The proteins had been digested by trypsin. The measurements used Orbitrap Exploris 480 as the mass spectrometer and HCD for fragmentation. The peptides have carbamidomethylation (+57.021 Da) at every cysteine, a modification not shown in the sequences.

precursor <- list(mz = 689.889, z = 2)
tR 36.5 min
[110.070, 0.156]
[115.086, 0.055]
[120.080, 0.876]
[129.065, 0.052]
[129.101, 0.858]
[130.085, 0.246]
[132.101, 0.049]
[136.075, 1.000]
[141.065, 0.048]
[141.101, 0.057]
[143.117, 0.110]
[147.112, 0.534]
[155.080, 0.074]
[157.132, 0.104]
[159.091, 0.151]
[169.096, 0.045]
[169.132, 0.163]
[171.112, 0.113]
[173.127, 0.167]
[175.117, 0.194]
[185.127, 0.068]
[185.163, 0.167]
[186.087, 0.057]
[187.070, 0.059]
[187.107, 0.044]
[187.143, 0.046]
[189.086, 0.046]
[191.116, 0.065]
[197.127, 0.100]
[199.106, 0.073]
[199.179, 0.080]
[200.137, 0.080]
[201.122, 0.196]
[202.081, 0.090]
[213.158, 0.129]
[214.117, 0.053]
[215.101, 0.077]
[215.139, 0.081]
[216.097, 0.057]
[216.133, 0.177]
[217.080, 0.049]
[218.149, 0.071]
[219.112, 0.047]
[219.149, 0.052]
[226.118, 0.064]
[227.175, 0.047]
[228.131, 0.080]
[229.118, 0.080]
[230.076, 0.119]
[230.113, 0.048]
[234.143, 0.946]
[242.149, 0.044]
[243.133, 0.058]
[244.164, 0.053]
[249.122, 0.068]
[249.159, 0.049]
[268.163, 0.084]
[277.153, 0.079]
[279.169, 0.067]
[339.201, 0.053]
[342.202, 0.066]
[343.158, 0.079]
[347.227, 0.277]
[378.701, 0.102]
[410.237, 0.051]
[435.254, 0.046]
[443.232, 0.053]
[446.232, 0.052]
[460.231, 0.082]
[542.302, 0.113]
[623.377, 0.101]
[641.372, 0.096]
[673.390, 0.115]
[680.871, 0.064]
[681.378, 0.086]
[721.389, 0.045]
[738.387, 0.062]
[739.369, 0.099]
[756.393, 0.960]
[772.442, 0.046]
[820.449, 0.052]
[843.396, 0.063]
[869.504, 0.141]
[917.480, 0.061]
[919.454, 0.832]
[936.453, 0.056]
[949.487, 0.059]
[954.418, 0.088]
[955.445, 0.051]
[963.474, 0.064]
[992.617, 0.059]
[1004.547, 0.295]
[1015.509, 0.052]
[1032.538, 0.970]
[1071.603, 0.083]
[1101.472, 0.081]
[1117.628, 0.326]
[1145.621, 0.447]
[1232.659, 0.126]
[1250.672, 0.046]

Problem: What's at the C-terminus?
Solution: K (lysine).

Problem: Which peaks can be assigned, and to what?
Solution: 129.101 y1-H2O | 130.085 y1-NH3 | 136.075 imm Y | 147.112 y1 | 169.096 internal SV-H2O | 173.127 internal IS-CO | 187.107 internal SV | 199.179 internal LI-CO | 201.122 internal IS | 215.101 internal VD | 216.097 internal QS | 216.133 y2-H2O | 227.175 internal LI | 234.143 y2 | 249.159 internal YL-CO | 277.153 internal YL | 347.227 y3 | 378.701 b7^2 | 410.237 y7-H2O^2 | 443.232 b4 | 460.231 b8^2 | 542.302 b5 | 623.377 y5 | 641.372 b6 | 680.871 prec-H2O^2 | 681.378 prec-NH3^2 | 738.387 b7-H2O | 739.369 b7-NH3 | 756.393 b7 | 820.449 y7-NH3 | 919.454 b8 | 1004.547 a9 | 1015.509 b9-NH3 | 1032.538 b9 | 1117.628 a10 | 1145.621 b10 | 1232.659 b11

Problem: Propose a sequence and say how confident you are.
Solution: RAQSVVDYLISK
P(correct): 0.85

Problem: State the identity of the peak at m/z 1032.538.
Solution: mz=1032.538; ion=b9; description=the first 9 residues (RAQSVVDYL), charge 1+

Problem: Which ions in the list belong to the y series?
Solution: y1, y2, y3 and y5.

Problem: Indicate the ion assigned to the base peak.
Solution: m/z 136.075 = imm Y; the immonium ion of tyrosine.